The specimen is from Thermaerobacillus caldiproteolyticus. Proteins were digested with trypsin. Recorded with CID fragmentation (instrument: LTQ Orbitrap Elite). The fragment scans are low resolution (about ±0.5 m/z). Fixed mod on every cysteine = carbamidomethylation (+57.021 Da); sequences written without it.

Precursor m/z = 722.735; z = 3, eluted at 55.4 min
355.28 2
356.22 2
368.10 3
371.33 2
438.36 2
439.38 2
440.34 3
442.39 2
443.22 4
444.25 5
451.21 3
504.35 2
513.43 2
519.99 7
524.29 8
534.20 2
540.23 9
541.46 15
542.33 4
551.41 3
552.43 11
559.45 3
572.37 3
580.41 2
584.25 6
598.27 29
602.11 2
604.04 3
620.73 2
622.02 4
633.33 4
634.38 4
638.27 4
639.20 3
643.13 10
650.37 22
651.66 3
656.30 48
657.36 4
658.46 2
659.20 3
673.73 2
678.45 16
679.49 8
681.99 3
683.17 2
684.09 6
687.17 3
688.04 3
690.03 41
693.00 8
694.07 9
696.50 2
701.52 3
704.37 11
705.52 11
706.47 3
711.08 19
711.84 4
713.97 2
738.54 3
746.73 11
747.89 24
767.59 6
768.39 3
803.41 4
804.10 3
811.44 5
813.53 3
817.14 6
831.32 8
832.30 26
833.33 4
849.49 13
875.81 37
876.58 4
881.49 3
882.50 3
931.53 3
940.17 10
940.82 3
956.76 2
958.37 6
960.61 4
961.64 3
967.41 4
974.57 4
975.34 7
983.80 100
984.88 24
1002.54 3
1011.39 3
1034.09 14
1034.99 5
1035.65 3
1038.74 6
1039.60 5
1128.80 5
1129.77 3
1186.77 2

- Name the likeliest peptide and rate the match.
  VTSESGIHARPATLLVQTASK
Chance of being right: 99%
Also possible: nothing close

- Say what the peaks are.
  534.20 = y(5), 633.33 = y(6), 960.61 = y(9), 1128.80 = y(11), 643.13 = y(12)^2, 678.45 = y(13)^2, 832.30 = y(16)^2, 875.81 = y(17)^2, 940.17 = y(18)^2, 983.80 = y(19)^2, 1034.09 = y(20)^2, 690.03 = y(20)^3, 504.35 = b(5), 811.44 = b(8), 882.50 = b(9), 711.08 = b(14)^2, 656.30 = y(19)^3 or b(7)-H2O, 746.73 = y(14)^2 or y(7), 1129.77 = y(11) isotope

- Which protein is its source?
  Phosphocarrier protein HPr (HNR31_000981, A0A7W0BZ84), residues 8 to 28.

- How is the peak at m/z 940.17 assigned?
  The peak at m/z 940.17 is the ion y(18)^2, which here means the last 18 residues (ESGIHARPATLLVQTASK), charge 2+.

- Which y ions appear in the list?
  y5, y6, y9, y11, y12, y13, y16, y17, y18, y19 and y20.

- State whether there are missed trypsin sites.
  Zero missed sites.